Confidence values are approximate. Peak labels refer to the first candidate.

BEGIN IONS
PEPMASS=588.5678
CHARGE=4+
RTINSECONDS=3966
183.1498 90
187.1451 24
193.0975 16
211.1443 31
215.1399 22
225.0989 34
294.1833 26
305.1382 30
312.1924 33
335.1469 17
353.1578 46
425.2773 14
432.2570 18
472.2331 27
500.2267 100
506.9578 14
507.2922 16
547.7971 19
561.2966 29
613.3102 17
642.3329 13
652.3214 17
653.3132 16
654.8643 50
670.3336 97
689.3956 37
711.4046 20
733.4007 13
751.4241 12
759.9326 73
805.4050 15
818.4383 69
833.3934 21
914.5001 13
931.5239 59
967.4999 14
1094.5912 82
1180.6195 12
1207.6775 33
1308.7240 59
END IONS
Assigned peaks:
432.2570  y3
561.2966  y4
689.3956  y5
818.4383  y6
931.5239  y7
1094.5912  y8
547.7971  y8++
1207.6775  y9
1308.7240  y10
654.8643  y10++
711.4046  y11++
759.9326  y12++
506.9578  y12+++
225.0989  b2
353.1578  b3
500.2267  b4
613.3102  b5
670.3336  b6
833.3934  b7
914.5001  y7-NH3
751.4241  y12-NH3++
335.1469  b3-H2O
652.3214  b6-H2O
472.2331  a4
642.3329  a6
805.4050  a7
183.1498  int(PI-CO)
187.1451  int(IT-CO)
211.1443  int(PI)
215.1399  int(IT)
294.1833  int(PIT-H2O)
312.1924  int(PIT)
425.2773  int(PITL)
507.2922  y12+++ 13C
Rank 1: HSQFIGYPITLYLEKEREK [about even]; else HSQFLGYPITLYLEKEREK [about even]

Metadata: The sample was taken from Homo sapiens. Proteolytic enzyme: trypsin. Fragment ions were generated by HCD.